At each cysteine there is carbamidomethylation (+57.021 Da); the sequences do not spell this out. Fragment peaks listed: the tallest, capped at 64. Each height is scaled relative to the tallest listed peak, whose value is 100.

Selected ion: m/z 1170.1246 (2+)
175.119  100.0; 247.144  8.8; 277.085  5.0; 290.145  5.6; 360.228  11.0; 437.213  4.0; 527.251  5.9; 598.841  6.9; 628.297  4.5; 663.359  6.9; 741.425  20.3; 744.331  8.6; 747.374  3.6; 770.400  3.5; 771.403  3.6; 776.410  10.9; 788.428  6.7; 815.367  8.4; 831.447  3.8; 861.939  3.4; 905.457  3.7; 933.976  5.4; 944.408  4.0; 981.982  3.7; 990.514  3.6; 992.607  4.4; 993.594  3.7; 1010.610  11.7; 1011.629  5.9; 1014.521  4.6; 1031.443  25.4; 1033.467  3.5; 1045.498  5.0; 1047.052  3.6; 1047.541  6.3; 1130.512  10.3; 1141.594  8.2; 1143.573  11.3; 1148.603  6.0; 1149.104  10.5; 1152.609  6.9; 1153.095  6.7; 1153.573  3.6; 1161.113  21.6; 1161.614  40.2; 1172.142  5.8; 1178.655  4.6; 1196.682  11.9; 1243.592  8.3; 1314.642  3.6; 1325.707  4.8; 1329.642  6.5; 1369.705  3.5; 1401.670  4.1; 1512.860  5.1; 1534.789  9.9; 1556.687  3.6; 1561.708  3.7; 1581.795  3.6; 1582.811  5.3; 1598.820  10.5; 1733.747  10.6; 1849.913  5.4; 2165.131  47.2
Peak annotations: 175.119 = y1, 247.144 = b2, 290.145 = y2, 360.228 = b3, 598.841 = y10^2+, 663.359 = y11^2+, 741.425 = y6, 771.403 = b8-NH3, 776.410 = y13^2+, 788.428 = b8, 861.939 = y15^2+, 905.457 = y16^2+, 933.976 = y17^2+, 981.982 = y18-NH3^2+, 990.514 = y18^2+, 992.607 = y8-H2O, 993.594 = y8-NH3, 1010.610 = y8, 1014.521 = b10, 1047.052 = y19^2+, 1143.573 = b11, 1161.113 = prec-H2O^2+, 1161.614 = prec-NH3^2+, 1178.655 = y10-H2O, 1196.682 = y10, 1325.707 = y11, 1329.642 = b13, 1534.789 = y13-NH3, 1581.795 = b15-NH3, 1582.811 = b15-NH3 isotope, 1598.820 = b15, 1849.913 = y17-NH3, 2165.131 = b20
Candidates:
1. FVLIGSGNPEEGELRPQLLDR, 99%
Formula: C103H167N29O33 | Calculated mass: 2338.2281 Da | Share of listed intensity explained: 68% | Cleavages seen: 12 of 20 | Precursor neutral mass: 2338.235 Da | Order not fixed by the main ion series: F1-V2, G7-N8, P9-E10, G12-E13, L14-R15, P16-L19

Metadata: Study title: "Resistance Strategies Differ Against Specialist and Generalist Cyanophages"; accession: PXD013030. Sample details: organism: Synechococcus; treatment: cyanophage infection. Enzyme: trypsin. The measurements used Q Exactive as the mass spectrometer and HCD for fragmentation.